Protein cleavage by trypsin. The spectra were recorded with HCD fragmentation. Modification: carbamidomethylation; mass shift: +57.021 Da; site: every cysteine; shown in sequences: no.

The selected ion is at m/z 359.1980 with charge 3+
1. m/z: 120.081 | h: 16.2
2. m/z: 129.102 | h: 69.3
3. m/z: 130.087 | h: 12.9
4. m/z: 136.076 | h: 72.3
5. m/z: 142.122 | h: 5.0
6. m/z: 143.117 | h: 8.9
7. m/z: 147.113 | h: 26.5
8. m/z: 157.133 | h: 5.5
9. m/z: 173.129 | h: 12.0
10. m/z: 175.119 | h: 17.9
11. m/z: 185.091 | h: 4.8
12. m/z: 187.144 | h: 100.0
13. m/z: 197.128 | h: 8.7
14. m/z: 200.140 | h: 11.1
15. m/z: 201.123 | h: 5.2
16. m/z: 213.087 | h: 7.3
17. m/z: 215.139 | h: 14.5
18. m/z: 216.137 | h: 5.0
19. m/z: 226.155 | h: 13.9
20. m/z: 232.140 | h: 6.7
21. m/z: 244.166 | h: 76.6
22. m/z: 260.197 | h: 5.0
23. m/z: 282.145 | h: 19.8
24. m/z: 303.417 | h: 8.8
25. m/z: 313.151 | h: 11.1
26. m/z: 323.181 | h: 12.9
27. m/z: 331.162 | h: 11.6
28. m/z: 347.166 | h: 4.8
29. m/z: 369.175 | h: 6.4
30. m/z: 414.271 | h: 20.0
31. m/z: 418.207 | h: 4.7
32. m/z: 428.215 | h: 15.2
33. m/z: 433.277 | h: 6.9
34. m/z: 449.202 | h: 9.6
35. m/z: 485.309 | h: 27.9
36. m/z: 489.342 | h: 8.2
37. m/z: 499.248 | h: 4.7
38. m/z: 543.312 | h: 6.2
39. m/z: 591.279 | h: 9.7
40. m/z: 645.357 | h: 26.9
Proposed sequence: SKDPYAGLPK - very strong
Molecular formula: C49H78N12O15 | Calculated mass: 1074.5710 Da | Mass error: +1.1 ppm | Cleavages seen: 7 of 9 | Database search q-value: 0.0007 | Observed mass: 1074.572 Da | Stretches of unproven order: S1-K2, G7-L8
Annotated peaks: 147.113 -> y1, 244.166 -> y2, 414.271 -> y4, 485.309 -> y5, 216.137 -> b2, 331.162 -> b3, 428.215 -> b4, 591.279 -> b5, 129.102 -> y1-H2O, 130.087 -> y1-NH3, 226.155 -> y2-H2O, 313.151 -> b3-H2O, 185.091 -> DP-CO internal, 213.087 -> DP internal, 136.076 -> Imm-Y